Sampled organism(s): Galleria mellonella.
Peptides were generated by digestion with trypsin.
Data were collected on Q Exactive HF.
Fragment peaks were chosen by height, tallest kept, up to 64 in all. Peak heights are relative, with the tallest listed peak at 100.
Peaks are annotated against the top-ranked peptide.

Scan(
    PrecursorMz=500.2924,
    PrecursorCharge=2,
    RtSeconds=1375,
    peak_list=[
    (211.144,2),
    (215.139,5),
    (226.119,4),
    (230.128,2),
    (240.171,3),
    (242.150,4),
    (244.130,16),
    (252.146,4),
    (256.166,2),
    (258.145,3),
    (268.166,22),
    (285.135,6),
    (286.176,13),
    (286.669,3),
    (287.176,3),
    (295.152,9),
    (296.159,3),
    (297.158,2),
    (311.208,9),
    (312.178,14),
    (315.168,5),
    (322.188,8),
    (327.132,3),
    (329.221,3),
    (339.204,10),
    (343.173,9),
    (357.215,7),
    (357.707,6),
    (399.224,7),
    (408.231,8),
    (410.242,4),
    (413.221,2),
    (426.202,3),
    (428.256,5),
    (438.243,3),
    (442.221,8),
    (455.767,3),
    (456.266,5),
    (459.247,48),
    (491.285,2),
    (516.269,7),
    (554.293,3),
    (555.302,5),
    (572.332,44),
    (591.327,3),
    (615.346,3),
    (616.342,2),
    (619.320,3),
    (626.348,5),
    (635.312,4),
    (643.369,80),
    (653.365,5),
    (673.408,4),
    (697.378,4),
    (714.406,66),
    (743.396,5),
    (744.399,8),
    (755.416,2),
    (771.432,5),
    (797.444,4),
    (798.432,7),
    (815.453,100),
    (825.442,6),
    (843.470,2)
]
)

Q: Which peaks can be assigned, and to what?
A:
| m/z | ion |
|---|---|
| 215.139 | int LT |
| 226.119 | int TAA-H2O |
| 244.130 | int TAA |
| 256.166 | int AAI |
| 268.166 | b3-H2O |
| 285.135 | int FH |
| 286.176 | b3 |
| 286.669 | y4^2 |
| 295.152 | y2-NH3 |
| 312.178 | y2 |
| 322.188 | y5^2 |
| 329.221 | a4 |
| 339.204 | b4-H2O |
| 357.215 | b4 |
| 357.707 | y6^2 |
| 399.224 | y7-H2O^2 |
| 408.231 | y7^2 |
| 410.242 | b5-H2O |
| 428.256 | b5 |
| 442.221 | y3-NH3 |
| 455.767 | y8-H2O^2 |
| 459.247 | y3 |
| 491.285 | prec-H2O^2 |
| 555.302 | y4-NH3 |
| 572.332 | y4 |
| 626.348 | y5-NH3 |
| 643.369 | y5 |
| 697.378 | y6-NH3 |
| 714.406 | y6 |
| 797.444 | y7-H2O |
| 798.432 | y7-NH3 |
| 815.453 | y7 |

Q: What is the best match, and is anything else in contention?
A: ALTAAIFHR (99%)